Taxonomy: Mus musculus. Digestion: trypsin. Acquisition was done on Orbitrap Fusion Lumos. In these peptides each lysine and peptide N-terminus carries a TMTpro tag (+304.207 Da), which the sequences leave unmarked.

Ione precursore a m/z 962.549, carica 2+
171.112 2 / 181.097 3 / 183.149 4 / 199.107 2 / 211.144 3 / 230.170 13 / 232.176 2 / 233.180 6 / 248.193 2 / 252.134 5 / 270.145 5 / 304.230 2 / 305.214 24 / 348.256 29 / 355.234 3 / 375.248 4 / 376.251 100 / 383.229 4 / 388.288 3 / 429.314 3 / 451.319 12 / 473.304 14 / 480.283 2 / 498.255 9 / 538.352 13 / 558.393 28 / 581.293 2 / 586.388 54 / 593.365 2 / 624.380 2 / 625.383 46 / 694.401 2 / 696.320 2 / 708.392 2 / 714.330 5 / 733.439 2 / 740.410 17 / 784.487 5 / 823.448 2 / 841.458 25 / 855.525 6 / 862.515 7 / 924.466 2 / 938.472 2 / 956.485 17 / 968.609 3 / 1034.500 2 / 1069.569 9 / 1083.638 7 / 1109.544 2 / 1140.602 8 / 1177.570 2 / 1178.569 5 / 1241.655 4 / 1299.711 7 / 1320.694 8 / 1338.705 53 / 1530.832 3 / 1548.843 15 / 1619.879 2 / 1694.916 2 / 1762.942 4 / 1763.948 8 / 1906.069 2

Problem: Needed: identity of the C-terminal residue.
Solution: K (lysine).

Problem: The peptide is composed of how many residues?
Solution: Peptide length = 13 residues.

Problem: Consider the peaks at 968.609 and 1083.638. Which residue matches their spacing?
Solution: The observed gap, 115.029, agrees with the residue mass of aspartate (D), 115.027.

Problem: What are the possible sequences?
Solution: APIPTALDTN[+0.9840]SSK
Certainty: 99%

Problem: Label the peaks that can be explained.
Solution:
b(1)	376.251
b(3)	586.388
y(10)	1338.705
y(3)	625.383
a(1)	348.256
a(3)	558.393
y(5)	841.458
tag ion	305.214
y(4)	740.410
y(6)	956.485
y(12)	1548.843
b(2)	473.304
y(2)	538.352
y(1)	451.319
y(7)	1069.569
internal-PTALD	498.255
y(8)	1140.602
y(10)-H2O	1320.694
b(10)	1299.711
b(8)	1083.638
b(6)	855.525
internal-PTA	270.145
b(5)	784.487
internal-PTA-H2O	252.134
internal-PI-CO	183.149
internal-IPTA	383.229
y(9)	1241.655
b(7)	968.609
internal-PI	211.144
internal-PT-H2O	181.097
y(12)-H2O	1530.832
y(5)-H2O	823.448
internal-PIPTAL	593.365
internal-PT	199.107
internal-PIPTA	480.283
internal-PT-CO	171.112
y(6)-H2O	938.472

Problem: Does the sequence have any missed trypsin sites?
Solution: Count: 0.

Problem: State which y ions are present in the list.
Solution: y1, y2, y3, y4, y5, y6, y7, y8, y9, y10 and y12.

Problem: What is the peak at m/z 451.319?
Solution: The peak at m/z 451.319 is the ion y(1), which here means the last residue (K), charge 1+.